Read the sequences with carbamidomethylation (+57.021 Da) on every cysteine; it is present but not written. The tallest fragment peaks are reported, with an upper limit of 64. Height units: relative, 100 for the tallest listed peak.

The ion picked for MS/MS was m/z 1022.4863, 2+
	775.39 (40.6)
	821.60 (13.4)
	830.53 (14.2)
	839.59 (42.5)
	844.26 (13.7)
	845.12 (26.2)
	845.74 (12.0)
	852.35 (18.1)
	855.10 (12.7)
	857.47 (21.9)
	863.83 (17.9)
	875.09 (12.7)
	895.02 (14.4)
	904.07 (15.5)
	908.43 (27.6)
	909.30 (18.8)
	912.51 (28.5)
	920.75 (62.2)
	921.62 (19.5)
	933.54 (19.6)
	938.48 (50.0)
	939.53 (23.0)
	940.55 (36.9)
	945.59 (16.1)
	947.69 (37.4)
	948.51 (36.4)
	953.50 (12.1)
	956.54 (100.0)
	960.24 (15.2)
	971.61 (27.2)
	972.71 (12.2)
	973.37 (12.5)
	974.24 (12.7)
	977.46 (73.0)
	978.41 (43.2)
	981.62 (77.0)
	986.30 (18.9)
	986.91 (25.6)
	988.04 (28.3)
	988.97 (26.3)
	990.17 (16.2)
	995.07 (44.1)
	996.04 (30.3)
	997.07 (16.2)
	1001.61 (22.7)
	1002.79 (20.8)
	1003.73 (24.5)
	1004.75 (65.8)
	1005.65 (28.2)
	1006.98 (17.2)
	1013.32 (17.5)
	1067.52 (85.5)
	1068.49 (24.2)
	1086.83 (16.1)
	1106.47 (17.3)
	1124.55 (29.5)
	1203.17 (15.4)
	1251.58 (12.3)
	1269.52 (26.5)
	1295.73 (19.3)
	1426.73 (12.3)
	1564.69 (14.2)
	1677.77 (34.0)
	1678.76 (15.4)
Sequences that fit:
  YRVENLYEGPLDDIYAN [99%]
Calculated monoisotopic mass: 2042.9585 Da | Backbone bonds with an ion: 7 of 16 | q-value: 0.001 | Peptide ends: one end was not made by the enzyme | Order taken from the database: Y1-L6, P10-D13, Y15-A16
Assignments: 775.39 is b6; 839.59 is b14++; 938.48 is b7; 939.53 is b7 isotope; 956.54 is b16++; 977.46 is y9; 978.41 is y9 isotope; 1067.52 is b8; 1068.49 is b8 isotope; 1106.47 is y10; 1124.55 is b9; 1251.58 is y11-H2O; 1269.52 is y11; 1564.69 is b13; 1677.77 is b14; 1678.76 is b14 isotope

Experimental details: Cleavage enzyme: trypsin. Which fragmentation method? CID. Expect fragment mass errors of up to 0.5 m/z.